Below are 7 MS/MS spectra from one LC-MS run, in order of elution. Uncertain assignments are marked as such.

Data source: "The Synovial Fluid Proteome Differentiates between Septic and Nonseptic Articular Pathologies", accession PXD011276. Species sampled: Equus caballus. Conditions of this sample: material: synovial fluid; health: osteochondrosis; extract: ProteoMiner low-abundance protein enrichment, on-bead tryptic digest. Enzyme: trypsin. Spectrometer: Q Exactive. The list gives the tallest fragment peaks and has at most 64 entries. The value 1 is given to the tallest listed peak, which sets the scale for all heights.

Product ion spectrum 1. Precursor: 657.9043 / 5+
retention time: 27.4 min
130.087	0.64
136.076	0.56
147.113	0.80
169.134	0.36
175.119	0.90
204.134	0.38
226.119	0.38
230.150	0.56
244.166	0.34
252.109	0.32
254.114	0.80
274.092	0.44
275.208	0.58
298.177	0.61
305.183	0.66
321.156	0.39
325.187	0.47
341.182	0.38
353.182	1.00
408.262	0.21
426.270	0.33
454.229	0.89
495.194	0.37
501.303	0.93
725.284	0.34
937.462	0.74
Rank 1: HNQDTEQQSQEGKPGLEFISNHEEMDKK isolated at M+2 (40%) or HNQDTEQQSQEGKPGLEFISN[Deamidated]HEEMDKK isolated at M+1 (10%) or none of these (50%)
Fragment annotation under the best match:
mz,ion
147.113,y1+
130.087,y1-NH3+
275.208,y2+
495.194,b4+
725.284,b6+
252.109,b2+

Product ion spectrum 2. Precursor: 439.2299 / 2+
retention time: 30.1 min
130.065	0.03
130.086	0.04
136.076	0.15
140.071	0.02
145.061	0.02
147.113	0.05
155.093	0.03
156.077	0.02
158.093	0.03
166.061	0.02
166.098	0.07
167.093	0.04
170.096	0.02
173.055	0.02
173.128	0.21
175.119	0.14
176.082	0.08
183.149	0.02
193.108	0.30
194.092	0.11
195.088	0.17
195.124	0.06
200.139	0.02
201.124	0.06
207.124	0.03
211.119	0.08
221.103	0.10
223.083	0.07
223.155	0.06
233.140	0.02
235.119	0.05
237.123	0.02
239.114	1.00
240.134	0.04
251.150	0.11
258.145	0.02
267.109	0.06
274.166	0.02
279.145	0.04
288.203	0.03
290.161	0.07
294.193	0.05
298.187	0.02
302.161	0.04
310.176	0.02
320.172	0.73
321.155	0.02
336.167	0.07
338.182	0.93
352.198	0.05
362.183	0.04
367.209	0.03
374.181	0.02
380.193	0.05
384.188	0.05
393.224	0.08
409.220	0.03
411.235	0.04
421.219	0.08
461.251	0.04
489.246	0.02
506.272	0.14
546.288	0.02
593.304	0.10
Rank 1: NGLSPAYR (99%)
Cleavages seen: 5 of 7; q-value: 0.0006; Order taken from the database: N1-L3
Fragment annotation:
mz,ion
338.182,y2+
320.172,y2-H2O+
136.076,imm(Y)
506.272,y4+
175.119,y1+
593.304,y5+
240.134,internal-GLS-H2O
409.220,y3+
158.093,y1-NH3+
258.145,internal-GLS
321.155,y2-NH3+
489.246,y4-NH3+

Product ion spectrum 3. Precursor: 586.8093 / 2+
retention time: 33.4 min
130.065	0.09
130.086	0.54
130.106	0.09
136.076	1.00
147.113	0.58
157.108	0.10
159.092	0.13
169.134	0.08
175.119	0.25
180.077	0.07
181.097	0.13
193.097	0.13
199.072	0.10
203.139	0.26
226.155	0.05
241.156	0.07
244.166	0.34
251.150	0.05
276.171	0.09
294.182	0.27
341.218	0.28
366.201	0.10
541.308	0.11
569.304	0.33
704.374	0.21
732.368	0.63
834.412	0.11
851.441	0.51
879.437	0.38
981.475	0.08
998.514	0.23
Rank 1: RPESVYFFK (99%)
Cleavages seen: 4 of 8; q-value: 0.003; Order taken from the database: R1-V5
Fragment annotation:
mz,ion
136.076,imm(Y)
732.368,b6+
147.113,y1+
130.086,y1-NH3+
851.441,a7+
879.437,b7+
569.304,b5+
294.182,y2+
704.374,a6+
541.308,a5+
276.171,y2-H2O+

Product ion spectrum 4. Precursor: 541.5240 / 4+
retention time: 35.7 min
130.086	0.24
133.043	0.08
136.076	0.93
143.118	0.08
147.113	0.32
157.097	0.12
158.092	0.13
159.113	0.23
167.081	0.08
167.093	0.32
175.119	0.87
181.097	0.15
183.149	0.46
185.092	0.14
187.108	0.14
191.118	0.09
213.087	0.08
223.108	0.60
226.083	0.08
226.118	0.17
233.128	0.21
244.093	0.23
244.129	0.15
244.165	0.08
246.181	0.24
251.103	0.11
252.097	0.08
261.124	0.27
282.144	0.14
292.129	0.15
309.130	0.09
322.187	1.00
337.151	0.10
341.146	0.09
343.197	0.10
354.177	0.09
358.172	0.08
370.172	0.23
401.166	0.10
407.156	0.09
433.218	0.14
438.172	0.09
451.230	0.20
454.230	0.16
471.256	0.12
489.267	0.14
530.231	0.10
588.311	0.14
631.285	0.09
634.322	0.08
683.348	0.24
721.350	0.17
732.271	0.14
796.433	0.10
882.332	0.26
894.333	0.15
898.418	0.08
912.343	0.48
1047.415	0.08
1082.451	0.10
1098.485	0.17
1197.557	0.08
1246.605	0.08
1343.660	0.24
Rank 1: VSYQDKVPSTDFLH[Carbamidomethyl]NEVK (75%) or none of these (25%)
Fragment annotation:
mz,ion
136.076,imm(Y)
147.113,y1+
246.181,y2+
130.086,y1-NH3+
683.348,y5+
1343.660,y11+
159.113,a2+
721.350,b6+
454.230,y15++++
489.267,y4+
187.108,b2+
471.256,y4-H2O+
343.197,internal-DKV
401.166,internal-PSTD
796.433,y6+
438.172,internal-H[Carbamidomethyl]NE
407.156,internal-YQD
1246.605,y10+

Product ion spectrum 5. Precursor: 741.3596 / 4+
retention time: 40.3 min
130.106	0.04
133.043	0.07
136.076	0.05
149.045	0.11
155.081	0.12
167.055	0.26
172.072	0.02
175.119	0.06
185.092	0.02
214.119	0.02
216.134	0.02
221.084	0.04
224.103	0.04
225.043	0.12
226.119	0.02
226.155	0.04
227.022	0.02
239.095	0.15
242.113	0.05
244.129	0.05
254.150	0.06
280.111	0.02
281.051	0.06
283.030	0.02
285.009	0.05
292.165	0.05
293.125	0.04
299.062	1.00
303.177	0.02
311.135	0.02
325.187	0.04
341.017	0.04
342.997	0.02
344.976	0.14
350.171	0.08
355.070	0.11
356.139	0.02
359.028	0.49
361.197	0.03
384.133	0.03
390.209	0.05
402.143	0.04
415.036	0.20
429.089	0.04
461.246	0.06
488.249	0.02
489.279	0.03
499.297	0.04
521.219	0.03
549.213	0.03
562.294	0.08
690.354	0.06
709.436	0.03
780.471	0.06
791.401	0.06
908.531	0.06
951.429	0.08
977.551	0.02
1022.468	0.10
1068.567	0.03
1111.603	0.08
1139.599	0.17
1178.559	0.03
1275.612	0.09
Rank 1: [Carbamidomethyl]-VSVRPLAQC[Carbamidomethyl]APGSC[Carbamidomethyl]FPGVAC[Carbamidomethyl]TQTASGAR (75%) or none of these (25%)
Fragment annotation:
mz,ion
1139.599,b10+
1022.468,y10+
1275.612,y13+
951.429,y9+
1111.603,a10+
562.294,y6+
133.043,imm(C(cam))
690.354,y7+
175.119,y1+
461.246,y5+
791.401,y8+
254.150,internal-PGV
780.471,b7+
908.531,b8+
390.209,y4+
244.129,b2+
242.113,internal-PGS
325.187,b3-H2O+
499.297,b4+
402.143,internal-PGSC[Carbamidomethyl]
224.103,internal-PGS-H2O
1068.567,b9+
549.213,internal-PGSC[Carbamidomethyl]F
709.436,b6+
1178.559,y12+
226.119,b2-H2O+
303.177,y3+
216.134,a2+

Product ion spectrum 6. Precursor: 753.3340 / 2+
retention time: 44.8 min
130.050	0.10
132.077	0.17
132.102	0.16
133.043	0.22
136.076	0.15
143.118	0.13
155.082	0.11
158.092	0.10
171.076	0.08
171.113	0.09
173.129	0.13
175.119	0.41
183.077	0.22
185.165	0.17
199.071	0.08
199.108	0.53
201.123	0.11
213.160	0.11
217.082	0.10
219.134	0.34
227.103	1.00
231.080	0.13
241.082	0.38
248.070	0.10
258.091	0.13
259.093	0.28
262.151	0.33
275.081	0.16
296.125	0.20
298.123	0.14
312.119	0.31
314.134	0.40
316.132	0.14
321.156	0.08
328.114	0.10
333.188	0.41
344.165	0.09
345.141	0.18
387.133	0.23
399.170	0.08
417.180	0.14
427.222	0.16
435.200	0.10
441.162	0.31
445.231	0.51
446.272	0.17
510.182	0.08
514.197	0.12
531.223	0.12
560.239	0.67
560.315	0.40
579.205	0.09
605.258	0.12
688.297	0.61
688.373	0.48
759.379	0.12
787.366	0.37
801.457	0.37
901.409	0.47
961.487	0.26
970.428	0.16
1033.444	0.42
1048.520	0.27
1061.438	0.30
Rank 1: M[Oxidation]TITD[Dehydrated]QVNC[Carbamidomethyl]PESL (65%) or M[Oxidation]T[Dehydrated]ITDQVNC[Carbamidomethyl]PESL (15%) or M[Oxidation]TIT[Dehydrated]DQVNC[Carbamidomethyl]PESL (10%)
Fragment annotation under the best match:
mz,ion
560.239,b5+
688.297,b6+
445.231,y4+
901.409,b8+
1033.444,a9+
314.134,internal-PES
787.366,b7+
219.134,y2+
1061.438,b9+
387.133,internal-C[Carbamidomethyl]PE
133.043,imm(C(cam))
296.125,internal-PES-H2O
132.102,y1+
427.222,y4-H2O+
231.080,b2-H2O+
605.258,y5+
201.123,y2-H2O+
344.165,b3-H2O+

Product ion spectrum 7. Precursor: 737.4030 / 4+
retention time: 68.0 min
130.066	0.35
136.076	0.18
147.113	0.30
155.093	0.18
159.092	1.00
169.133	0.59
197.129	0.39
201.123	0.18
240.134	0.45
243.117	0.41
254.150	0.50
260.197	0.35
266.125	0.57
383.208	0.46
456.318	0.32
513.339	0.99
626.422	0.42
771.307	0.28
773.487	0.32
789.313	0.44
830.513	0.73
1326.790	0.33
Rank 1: HQYTDGSFTTILEKPVWLGFLGPVIK (90%)
Cleavages seen: 9 of 25; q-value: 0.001; Order taken from the database: H1-Q2, Y3-S7, F8-L18, P23-V24
Fragment annotation:
mz,ion
159.092,imm(W)
513.339,y5+
830.513,y8+
169.133,internal-PV-CO
266.125,b2+
254.150,internal-GPV
383.208,internal-PVW
789.313,b7+
626.422,y6+
197.129,internal-PV
260.197,y2+
773.487,y7+
456.318,y4+
147.113,y1+
771.307,b7-H2O+
136.076,imm(Y)